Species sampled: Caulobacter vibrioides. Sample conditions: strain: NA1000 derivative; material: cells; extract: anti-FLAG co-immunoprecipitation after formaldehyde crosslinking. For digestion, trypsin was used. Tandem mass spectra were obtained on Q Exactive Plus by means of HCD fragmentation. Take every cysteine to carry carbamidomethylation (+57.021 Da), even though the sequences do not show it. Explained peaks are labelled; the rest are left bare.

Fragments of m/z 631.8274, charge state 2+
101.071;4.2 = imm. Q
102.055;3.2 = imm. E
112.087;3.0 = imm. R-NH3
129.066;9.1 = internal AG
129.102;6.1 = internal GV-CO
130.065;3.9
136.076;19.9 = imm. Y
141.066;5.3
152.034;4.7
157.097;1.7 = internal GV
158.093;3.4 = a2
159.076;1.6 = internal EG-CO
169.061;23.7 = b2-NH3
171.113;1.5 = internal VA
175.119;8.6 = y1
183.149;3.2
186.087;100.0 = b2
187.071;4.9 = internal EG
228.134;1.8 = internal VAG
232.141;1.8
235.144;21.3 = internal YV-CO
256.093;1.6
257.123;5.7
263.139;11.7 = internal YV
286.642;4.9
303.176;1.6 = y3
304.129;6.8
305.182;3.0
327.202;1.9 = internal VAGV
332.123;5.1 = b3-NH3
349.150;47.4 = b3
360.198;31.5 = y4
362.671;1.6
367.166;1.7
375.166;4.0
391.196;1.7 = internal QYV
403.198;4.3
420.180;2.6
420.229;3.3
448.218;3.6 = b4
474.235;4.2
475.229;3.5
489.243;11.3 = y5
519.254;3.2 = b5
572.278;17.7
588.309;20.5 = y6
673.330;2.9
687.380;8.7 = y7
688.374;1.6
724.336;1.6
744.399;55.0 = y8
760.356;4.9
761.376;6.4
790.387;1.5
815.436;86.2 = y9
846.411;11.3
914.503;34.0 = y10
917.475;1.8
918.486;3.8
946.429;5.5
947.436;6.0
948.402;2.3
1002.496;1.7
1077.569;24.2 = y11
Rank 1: GQYVAGVVEGGAR - secure
PTMs: none
Molecular formula: C54H87N17O18
Monoisotopic mass: 1261.6415 Da
Protein match: Glucose-6-phosphate 1-dehydrogenase (zwf, A0A0H3C940)
Protein positions: 286-298
Species: Caulobacter vibrioides
Neutral mass: 1261.640 Da
Order not shown by the fragments: G1-Q2, G11-A12
Probably mixed in: GYRDSPLGVGESTPDGAGR [z=3] - y2 232.141, y5 475.229, y6 572.278, y7 673.330, y8 760.356, b8 846.411, b10 1002.496